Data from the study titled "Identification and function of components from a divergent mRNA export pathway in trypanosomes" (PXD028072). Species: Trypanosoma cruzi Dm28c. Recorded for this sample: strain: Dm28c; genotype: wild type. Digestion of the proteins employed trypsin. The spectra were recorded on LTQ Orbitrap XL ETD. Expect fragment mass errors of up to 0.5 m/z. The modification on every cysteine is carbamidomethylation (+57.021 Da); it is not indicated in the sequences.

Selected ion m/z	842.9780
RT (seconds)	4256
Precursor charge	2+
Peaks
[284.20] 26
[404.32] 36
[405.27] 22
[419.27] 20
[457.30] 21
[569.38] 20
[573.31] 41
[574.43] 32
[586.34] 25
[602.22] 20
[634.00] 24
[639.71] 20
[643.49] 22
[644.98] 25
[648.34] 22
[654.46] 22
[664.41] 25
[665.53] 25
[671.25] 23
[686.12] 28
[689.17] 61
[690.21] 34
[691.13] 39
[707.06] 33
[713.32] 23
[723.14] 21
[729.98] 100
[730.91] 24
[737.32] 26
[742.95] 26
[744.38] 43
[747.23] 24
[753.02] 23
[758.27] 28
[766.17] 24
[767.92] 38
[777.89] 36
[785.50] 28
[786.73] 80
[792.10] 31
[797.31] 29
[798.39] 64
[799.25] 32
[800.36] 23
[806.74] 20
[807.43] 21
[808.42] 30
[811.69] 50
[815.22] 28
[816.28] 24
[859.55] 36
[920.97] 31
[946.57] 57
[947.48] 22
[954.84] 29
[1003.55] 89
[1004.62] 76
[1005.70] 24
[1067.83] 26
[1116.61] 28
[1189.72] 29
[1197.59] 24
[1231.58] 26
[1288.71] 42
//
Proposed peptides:
  ILGLGDLGSN[Deamidated]GIGISIGK, 99%
Modified residues: deamidation on N10 | Mass error: +0.4 ppm | Bond coverage: 12 of 17 | Taxon: Trypanosoma cruzi | Measured neutral mass: 1683.941 Da | Order not shown by the fragments: G11-I12, G13-I14, S15-K18
Peak annotations: 284.20 b3 | 404.32 y4 | 569.38 b6 | 574.43 y6 | 644.98 y14++ | 654.46 a7 | 664.41 b7-H2O | 729.98 y16++ | 744.38 y8 | 786.73 y17++ | 859.55 y9 | 946.57 y10 | 947.48 y10 13C | 1003.55 y11 | 1116.61 y12 | 1231.58 y13 | 1288.71 y14